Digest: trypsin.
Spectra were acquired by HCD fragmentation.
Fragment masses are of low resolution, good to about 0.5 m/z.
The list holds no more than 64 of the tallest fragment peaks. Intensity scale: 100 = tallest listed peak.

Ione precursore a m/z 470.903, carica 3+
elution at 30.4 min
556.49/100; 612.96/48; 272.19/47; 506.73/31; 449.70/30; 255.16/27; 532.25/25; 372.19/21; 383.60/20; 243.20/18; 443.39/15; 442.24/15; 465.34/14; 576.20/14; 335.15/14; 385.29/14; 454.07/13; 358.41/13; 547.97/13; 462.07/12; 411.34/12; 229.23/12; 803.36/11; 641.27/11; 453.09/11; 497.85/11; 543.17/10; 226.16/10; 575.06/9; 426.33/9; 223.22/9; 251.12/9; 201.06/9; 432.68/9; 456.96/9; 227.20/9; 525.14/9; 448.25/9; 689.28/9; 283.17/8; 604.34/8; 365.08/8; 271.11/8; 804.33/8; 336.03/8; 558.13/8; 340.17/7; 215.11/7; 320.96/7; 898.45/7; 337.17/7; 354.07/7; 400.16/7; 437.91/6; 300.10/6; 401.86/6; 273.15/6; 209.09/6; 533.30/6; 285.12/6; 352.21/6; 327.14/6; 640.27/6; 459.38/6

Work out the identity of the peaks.
y2 +PR (272.19) | y3 +I (385.29) | y4 +F (532.25) | y8 (898.45) | y8²⁺ (449.70) | y9²⁺ +I (506.73) | y10²⁺ +H (575.06) | b3 +DM(+15.99)H (400.16) | y2-NH3 (255.16) | b6-H2O²⁺ (327.14) | y4 13C (533.30)

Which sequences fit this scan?
DM(+15.99)HISAAHFIPR
Conf.: 99%